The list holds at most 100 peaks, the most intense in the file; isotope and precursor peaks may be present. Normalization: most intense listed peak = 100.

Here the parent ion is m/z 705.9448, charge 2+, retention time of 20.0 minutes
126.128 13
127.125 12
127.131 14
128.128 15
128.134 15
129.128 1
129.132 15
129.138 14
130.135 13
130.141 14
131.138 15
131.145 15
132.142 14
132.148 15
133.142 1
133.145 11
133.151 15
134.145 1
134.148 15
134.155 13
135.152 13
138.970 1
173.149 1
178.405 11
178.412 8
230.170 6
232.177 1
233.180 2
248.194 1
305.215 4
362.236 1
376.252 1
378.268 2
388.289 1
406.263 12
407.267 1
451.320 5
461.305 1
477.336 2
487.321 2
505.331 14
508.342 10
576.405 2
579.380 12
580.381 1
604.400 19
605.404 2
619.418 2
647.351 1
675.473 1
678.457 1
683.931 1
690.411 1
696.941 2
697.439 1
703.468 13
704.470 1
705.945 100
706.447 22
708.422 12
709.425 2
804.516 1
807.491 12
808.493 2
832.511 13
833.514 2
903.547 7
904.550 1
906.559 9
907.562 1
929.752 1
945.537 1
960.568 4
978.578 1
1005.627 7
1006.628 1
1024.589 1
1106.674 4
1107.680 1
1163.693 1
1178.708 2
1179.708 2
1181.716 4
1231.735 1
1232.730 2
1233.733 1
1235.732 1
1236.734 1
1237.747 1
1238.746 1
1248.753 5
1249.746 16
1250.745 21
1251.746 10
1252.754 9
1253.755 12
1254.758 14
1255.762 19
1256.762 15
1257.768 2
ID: [TMTpro]-TVVVEAGK[TMTpro] (almost certain)
Molecular formula: C51[13C]14H113N11[15N]4O18 | Calculated monoisotopic mass: 1409.8739 Da | Intensity explained: 75% | From protein: TOX high mobility group box family member 4 (TOX4, O94842) | Residues: 200-207 | Organism: Homo sapiens | Observed mass: 1409.875 Da
Interpreted peaks:
y1: 451.320
y2: 508.342
y3: 579.380
y4: 708.422
y5: 807.491
y6: 906.559
y7: 1005.627
b1: 406.263
b2: 505.331
b3: 604.400
b4: 703.468
b5: 832.511
b6: 903.547
b7: 960.568
y4-H2O: 690.411
b2-H2O: 487.321
a1: 378.268
a2: 477.336
a3: 576.405
a4: 675.473
a5: 804.516
precursor-H2O++: 696.941
precursor++: 705.945
cleaved tag: 305.215
reporter ion: 126.128
reporter ion: 127.125
reporter ion: 127.131
reporter ion: 128.128
reporter ion: 128.134
reporter ion: 129.128
reporter ion: 129.132
reporter ion: 129.138
reporter ion: 130.135
reporter ion: 130.141
reporter ion: 131.138
reporter ion: 131.145
reporter ion: 132.142
reporter ion: 132.148
reporter ion: 133.142
reporter ion: 133.145
reporter ion: 133.151
reporter ion: 134.145
reporter ion: 134.148
reporter ion: 134.155
reporter ion: 135.152
b1 iso1: 407.267
y3 iso1: 580.381
b3 iso1: 605.404
precursor-H2O++ iso1: 697.439
b4 iso1: 704.470
precursor++ iso1: 706.447
y4 iso1: 709.425
y5 iso1: 808.493
b5 iso1: 833.514
b6 iso1: 904.550
y6 iso1: 907.562
y7 iso1: 1006.628

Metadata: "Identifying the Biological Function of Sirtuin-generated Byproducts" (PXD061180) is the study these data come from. In terms of species, the sample is from Homo sapiens. Recorded for this sample: strain: HCT116; material: cell lysate; extract: soluble fraction after 48-58 °C heat gradient; multiplexed treatments: water control, O-acetyl-ADP-ribose, ADP-ribose, nicotinamide, NAD, AMP (1 mM each). Cleavage enzyme: trypsin. Spectra from Orbitrap Fusion Lumos, fragmentation method HCD.